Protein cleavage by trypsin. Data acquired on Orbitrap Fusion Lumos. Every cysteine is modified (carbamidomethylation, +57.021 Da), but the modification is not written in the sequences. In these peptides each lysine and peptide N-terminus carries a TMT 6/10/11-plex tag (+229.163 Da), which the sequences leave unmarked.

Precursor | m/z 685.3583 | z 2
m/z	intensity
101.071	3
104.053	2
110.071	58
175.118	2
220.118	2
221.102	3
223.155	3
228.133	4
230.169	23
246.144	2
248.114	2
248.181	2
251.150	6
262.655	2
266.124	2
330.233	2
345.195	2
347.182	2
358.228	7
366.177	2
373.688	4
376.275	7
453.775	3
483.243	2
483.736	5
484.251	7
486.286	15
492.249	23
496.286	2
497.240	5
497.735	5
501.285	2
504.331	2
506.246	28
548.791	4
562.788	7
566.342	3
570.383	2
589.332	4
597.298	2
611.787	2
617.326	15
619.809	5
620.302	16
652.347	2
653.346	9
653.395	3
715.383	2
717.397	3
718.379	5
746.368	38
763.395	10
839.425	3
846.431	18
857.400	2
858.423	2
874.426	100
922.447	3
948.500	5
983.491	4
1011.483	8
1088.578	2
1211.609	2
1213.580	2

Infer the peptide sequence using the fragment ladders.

The uncharged mass of the precursor at m/z 685.3583 (2+) is 1368.702 Da.

b ions: N-terminus first, starting mass one proton (1.007):
b1 358.228: +357.221 = Q with the terminal +229.16
b2 486.286: +128.058 = Q
b3 617.326: +131.040 = M
b4 746.368: +129.042 = E
b5 874.426: +128.058 = Q
b6 1011.483: +137.057 = H
End of the b ladder to MH+ - H2O: 340.22 = an open gap

Putting the steps together: QQMEQH<340.22>. This is not a full sequence.

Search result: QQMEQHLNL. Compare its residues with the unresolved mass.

340.22 = LNL (calculated 340.211)
Calculated mass 1368.702 Da; observed 1368.702 Da.

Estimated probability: 0.99
What each peak is:
101.071  imm(Q)
104.053  imm(M)
110.071  imm(H)
223.155  internal HL-28
228.133  y2-18
230.169  whole tag
246.144  y2
251.150  internal HL
266.124  internal QH
330.233  a1
358.228  b1
486.286  b2
496.286  y4
497.240  b6-18(2+)
497.735  b6-17(2+)
506.246  b6(2+)
562.788  b7(2+)
589.332  a3
617.326  b3
619.809  b8(2+)
746.368  b4
846.431  a5
857.400  b5-17
874.426  b5
983.491  a6
1011.483  b6